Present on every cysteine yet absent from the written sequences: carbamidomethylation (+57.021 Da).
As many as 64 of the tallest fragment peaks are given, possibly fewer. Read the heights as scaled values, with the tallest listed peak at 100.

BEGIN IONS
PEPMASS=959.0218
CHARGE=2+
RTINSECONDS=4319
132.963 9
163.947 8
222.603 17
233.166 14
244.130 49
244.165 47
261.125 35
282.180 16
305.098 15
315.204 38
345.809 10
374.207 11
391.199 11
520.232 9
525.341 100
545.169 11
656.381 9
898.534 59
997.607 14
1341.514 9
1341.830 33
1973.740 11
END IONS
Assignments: 244.13 [b3], 244.17 [y2], 261.13 [int(PY)], 282.18 [int(PIA)], 315.20 [y3], 374.21 [int(PYI)], 391.20 [b4], 525.34 [y5], 898.53 [y8], 997.61 [y9]
Likeliest peptide: SGVFLEESAVPYIPIAPK 90%
Modified residues: none
Chemical formula: C91H141N19O26
Calculated mass: 1916.0295 Da
Error: -0.2 ppm
Matched intensity: 71%
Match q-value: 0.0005
From protein: DEAD/DEAH box helicase (SMACR_01134, A0A8S8ZM46)
Position in protein: 1604-1621
Protein's organism: Sordaria macrospora
Neutral mass: 1916.029 Da
Stretches of unproven order: S1-V3, L5-A9, P11-I13, P14-I15, P17-K18

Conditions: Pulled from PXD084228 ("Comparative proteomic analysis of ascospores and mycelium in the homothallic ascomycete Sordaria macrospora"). Taxonomy: Sordaria macrospora. Sample conditions: genotype: wild type; medium: SWG medium. enzyme=trypsin. Mass spectrometer Q Exactive HF, fragmentation HCD.